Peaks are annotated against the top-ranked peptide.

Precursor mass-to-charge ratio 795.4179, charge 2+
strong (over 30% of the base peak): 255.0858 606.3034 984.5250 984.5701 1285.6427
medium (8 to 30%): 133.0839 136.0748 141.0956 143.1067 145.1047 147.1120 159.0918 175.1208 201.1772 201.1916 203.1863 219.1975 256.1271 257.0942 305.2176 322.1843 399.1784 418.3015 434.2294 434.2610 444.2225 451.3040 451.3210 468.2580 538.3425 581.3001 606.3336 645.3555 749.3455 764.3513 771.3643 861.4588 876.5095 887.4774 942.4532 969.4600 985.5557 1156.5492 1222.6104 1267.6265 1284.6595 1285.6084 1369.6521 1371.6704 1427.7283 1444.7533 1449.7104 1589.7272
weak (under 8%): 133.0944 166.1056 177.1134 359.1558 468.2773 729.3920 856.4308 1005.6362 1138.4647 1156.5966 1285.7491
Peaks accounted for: 175.1208 = y(1) | 322.1843 = y(2) | 887.4774 = y(7) | 984.5250 = y(8) | 1156.5966 = y(10) | 434.2610 = b(1) | 606.3034 = b(3) | 256.1271 = internal PGT
Candidate sequences:
* [iTRAQ8plex]-EGDPGTIFFFR 0.99
Modified residues: an iTRAQ 8-plex tag on the N-terminus | Molecular formula: C68[13C]7H108N17[15N]O20 | Cleavages seen: 5 of 10 | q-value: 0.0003 | Protein: DUF155 domain-containing protein (RMND1, A0ABI7Y338) | Location: 220-230 | Organism: Felis catus | Neutral mass: 1588.821 Da

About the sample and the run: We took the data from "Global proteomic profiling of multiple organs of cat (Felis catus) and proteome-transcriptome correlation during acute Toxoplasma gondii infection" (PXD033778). The sample was taken from Felis catus. The proteins underwent trypsin digestion. Run on TripleTOF 5600.